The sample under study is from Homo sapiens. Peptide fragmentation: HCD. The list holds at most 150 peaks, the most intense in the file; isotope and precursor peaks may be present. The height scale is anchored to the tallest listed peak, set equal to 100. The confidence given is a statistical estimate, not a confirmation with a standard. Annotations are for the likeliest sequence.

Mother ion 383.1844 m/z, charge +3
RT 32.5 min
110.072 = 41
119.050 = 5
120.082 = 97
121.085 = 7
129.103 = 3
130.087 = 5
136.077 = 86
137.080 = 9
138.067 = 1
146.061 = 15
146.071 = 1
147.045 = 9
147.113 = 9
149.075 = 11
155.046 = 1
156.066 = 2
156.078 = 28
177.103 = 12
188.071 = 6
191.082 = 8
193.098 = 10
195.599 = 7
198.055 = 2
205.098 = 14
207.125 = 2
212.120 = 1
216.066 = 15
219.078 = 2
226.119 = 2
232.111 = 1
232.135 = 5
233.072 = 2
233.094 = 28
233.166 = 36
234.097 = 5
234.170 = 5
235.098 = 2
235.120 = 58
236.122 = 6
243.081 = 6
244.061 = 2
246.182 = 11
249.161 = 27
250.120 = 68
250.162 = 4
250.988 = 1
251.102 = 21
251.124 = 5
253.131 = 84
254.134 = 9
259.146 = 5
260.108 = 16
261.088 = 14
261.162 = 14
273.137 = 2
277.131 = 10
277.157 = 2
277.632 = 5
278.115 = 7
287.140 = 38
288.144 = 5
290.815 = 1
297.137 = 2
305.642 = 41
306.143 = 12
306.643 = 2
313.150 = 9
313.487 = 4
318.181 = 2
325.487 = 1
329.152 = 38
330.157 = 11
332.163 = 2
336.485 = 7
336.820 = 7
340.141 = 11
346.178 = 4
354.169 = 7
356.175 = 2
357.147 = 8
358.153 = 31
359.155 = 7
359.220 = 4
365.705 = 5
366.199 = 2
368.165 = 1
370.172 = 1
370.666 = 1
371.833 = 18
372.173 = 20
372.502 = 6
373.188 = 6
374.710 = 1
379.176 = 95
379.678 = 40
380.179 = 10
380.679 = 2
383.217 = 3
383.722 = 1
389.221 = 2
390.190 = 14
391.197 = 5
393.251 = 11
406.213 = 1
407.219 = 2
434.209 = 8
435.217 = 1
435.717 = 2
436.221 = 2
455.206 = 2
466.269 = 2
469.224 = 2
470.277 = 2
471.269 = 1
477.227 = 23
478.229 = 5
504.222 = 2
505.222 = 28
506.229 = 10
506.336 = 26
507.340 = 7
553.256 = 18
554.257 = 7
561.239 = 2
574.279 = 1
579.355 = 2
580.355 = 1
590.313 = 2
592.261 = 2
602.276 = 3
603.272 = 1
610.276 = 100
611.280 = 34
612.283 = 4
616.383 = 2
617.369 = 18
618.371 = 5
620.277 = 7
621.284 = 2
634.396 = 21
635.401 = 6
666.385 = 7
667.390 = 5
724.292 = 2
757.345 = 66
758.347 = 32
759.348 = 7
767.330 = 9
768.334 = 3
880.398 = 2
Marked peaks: 610.276 [y5] | 120.082 [imm(F)] | 379.176 [y6++] | 136.077 [imm(Y)] | 253.131 [y2] | 250.120 [a2] | 757.345 [y6] | 235.120 [y2-H2O] | 110.072 [imm(H)] | 305.642 [y5++] | 379.678 [y6++ M+1] | 233.166 [internal IF-CO] | 611.280 [y5 M+1] | 758.347 [y6 M+1] | 358.153 [internal GYH] | 505.222 [internal FGYH] | 156.078 [y1] | 249.161 [internal YI-CO] | 553.256 [y4] | 260.108 [b2-H2O] | 261.088 [b2-NH3] | 261.162 [internal IF] | 390.190 [y3] | 205.098 [internal FG] | 306.143 [y5++ M+1] | 177.103 [internal FG-CO] | 277.131 [y4++] | 506.229 [internal FGYH M+1] | 380.179 [y6++ M+2] | 254.134 [y2 M+1] | 137.080 [imm(Y) M+1] | 359.155 [internal GYH M+1] | 554.257 [y4 M+1] | 195.599 [y3++] | 121.085 [imm(F) M+1] | 278.115 [b2] | 759.348 [y6 M+2] | 236.122 [y2-H2O M+1] | 373.188 [b3-H2O] | 277.632 [y4++ M+1] | 234.170 [internal IF-CO M+1] | 391.197 [y3 M+1] | 612.283 [y5 M+2] | 250.162 [internal YI-CO M+1] | 318.181 [internal IFG] | 436.221 [y7++ M+1] | 435.717 [y7++] | 277.157 [internal YI] | 306.643 [y5++ M+2] | 380.679 [y6++ M+3] | 455.206 [internal GYHP] | 290.815 [y7+++] | 368.165 [internal FGY] | 138.067 [y1-H2O]
Candidate sequences:
1) NYIFGYHPH [99%]
PTMs: none | Elemental formula: C56H70N14O13 | Theoretical neutral mass: 1146.5247 Da | Mass error: +5.8 ppm | From protein: Diacylglycerol O-acyltransferase 2 (DGAT2, Q96PD7) | Residues: 155-163 | Residues whose order the peaks leave open: N1-Y2